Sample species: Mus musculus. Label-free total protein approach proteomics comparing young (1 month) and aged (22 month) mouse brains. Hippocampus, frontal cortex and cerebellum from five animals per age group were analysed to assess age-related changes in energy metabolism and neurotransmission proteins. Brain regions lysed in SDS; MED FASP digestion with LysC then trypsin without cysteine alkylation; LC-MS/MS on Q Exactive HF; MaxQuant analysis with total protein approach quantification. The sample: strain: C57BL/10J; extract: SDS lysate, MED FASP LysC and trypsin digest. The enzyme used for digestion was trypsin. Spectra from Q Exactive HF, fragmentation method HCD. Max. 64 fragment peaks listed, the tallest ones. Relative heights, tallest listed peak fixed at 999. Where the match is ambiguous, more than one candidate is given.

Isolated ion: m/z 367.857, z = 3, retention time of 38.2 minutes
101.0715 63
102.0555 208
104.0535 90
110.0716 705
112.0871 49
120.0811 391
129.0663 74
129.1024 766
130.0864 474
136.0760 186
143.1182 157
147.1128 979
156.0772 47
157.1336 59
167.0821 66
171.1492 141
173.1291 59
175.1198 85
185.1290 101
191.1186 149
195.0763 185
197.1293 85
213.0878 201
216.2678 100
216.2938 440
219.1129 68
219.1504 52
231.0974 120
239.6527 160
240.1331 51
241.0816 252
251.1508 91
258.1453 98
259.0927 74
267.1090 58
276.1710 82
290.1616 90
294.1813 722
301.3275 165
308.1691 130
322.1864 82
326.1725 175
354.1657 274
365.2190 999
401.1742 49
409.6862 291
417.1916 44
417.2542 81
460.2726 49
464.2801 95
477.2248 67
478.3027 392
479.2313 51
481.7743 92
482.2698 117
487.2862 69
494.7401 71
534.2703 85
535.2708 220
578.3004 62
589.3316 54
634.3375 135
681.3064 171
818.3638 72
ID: LGIHCVTCQK (confidence 99%)
Modified residues: none | Formula: C46H80N14O13S2 | Intensity explained: 34% | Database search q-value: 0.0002 | From protein: Serine/threonine-protein kinase BRSK2 (Brsk2, Q69Z98) | Position in protein: 36-45 | Precursor neutral mass: 1100.549 Da | Order taken from the database: G2-I3, T7-Q9
Identified fragments:
| m/z | ion |
|---|---|
| 147.1128 | y1 |
| 129.1024 | y1-H2O |
| 110.0716 | immonium H |
| 130.0864 | y1-NH3 |
| 409.6862 | y7 2+ |
| 681.3064 | y6 |
| 143.1182 | a2 |
| 258.1453 | y2-NH3 |
| 818.3638 | y7 |
| 494.7401 | y9 2+ |
| 101.0715 | immonium Q |
| 578.3004 | y5 |
| 479.2313 | y4 |
| 401.1742 | y7-NH3 2+ |